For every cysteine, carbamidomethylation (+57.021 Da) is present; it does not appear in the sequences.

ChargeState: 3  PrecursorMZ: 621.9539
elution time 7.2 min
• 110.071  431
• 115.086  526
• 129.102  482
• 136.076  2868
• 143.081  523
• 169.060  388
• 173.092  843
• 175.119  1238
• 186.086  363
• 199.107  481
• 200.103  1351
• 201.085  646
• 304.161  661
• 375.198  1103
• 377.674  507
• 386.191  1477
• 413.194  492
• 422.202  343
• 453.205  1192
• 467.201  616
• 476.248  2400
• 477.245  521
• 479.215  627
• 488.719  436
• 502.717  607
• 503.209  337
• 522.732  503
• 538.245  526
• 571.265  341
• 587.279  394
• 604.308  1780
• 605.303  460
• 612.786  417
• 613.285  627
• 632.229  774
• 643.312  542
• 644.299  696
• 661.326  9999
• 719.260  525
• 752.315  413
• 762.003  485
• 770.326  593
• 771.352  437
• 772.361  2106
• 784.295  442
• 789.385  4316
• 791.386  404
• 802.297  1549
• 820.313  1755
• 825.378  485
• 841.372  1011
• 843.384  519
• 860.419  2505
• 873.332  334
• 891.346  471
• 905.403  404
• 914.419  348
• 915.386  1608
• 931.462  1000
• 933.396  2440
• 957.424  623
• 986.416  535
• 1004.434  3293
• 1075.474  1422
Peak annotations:
* 175.119 = y1
* 304.161 = y2
* 375.198 = y3
* 476.248 = y4
* 604.308 = y5
* 661.326 = y6
* 789.385 = y7
* 860.419 = y8
* 931.462 = y9
* 632.229 = b5
* 719.260 = b6
* 820.313 = b7
* 933.396 = b8
* 467.201 = b8^2+
* 1004.434 = b9
* 502.717 = b9^2+
* 1075.474 = b10
* 538.245 = b10^2+
* 587.279 = y5-NH3
* 643.312 = y6-H2O
* 644.299 = y6-NH3
* 772.361 = y7-NH3
* 386.191 = y7-H2O^2+
* 843.384 = y8-NH3
* 422.202 = y8-NH3^2+
* 914.419 = y9-NH3
* 802.297 = b7-H2O
* 915.386 = b8-H2O
* 986.416 = b9-H2O
* 905.403 = a8
* 115.086 = int. AA-CO
* 143.081 = int. AA
* 173.092 = int. TA
* 186.086 = int. QG
* 200.103 = int. AQ
* 201.085 = int. AE
* 110.071 = H immonium
* 136.076 = Y immonium
Potential peptides: {"YDSHESTLAAQGQTAER": 0.99}
PTMs: none | Molecular formula: C76H118N24O31 | Calculated mass: 1862.8395 Da | Precursor error: +0.2 ppm | Matched intensity: 80% | Cleavages seen: 12 of 16 | Order not fixed by the main ion series: Y1-E5

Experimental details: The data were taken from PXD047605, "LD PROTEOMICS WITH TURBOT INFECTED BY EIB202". Organism: Scophthalmus maximus. Sample details: material: liver lipid droplets; time: 48 hours post-injection; treatment: PBS injection (control). Enzyme used for proteolysis: trypsin. MS instrument: Q Exactive HF | fragmentation: HCD.